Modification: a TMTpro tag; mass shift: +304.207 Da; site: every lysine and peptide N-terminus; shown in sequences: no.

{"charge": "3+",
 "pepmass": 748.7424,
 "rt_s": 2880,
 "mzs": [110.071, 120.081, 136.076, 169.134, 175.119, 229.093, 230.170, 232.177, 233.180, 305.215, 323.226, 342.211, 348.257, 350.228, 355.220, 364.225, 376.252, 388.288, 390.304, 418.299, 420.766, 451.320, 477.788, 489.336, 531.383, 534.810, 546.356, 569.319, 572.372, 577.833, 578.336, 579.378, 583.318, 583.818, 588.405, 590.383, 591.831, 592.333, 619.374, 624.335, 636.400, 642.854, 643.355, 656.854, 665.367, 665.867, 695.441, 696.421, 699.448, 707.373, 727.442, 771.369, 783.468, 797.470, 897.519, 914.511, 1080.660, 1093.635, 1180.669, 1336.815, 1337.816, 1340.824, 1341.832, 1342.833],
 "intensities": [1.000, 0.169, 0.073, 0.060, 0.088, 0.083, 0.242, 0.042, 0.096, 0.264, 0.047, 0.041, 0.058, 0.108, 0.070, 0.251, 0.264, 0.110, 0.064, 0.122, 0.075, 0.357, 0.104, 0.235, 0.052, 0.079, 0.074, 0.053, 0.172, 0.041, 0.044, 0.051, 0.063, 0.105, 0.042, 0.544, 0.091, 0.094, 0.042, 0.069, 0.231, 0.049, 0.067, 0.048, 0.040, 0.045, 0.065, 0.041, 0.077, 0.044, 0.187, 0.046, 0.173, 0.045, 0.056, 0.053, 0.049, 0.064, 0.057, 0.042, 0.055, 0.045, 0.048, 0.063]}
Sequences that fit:
1. AITHLNNNFMFGQK with an M+1 precursor 0.90
Molecular formula: C89[13C]14H161N23[15N]4O26S; Bond coverage: 13 of 13; Neutral mass: 2243.205 Da (M+1 peak)
Peak labels: imm. H (110.071), b3 (590.383), y1 (451.320), b1 (376.252), whole tag (305.215), b4^2 (364.225), b2 (489.336), y3 (636.400), b4 (727.442), y4 (783.468), b3-H2O (572.372), imm. F (120.081), b8-NH3^2 iso1 (583.818), b6^2 (477.788), b8^2 iso1 (592.333), b8^2 (591.831), int(NN) (229.093), b7^2 (534.810), a4 (699.448), b5^2 (420.766), b4-H2O^2 (355.220), b8-NH3^2 (583.318), a1 (348.257), y5 (914.511), y2 (579.378), b9-NH3^2 (656.854), b9^2 iso1 (665.867), y3-NH3 (619.374), b9^2 (665.367)

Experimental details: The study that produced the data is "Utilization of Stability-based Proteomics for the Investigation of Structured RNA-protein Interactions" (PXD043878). The sample comes from Homo sapiens. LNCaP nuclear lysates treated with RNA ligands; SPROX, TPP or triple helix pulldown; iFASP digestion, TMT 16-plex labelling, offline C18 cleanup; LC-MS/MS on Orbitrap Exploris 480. Recorded for this sample: strain: LNCaP; material: nuclear lysate. Digested with trypsin. The measurements used Orbitrap Exploris 480 as the mass spectrometer and HCD for fragmentation.